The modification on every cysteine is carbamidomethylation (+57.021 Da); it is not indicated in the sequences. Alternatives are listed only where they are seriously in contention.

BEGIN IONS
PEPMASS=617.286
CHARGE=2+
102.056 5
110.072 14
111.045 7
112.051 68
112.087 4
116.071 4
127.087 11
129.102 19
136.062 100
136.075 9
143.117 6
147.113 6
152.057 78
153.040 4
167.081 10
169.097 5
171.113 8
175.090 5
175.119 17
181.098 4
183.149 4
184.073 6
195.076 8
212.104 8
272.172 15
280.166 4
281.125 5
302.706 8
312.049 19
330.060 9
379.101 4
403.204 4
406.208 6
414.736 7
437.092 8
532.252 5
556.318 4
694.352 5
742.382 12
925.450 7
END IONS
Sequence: no reliable match
Neutral mass: 1232.557 Da

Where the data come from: The sample derives from Neurospora crassa. The experiment used Q Exactive as its mass spectrometer.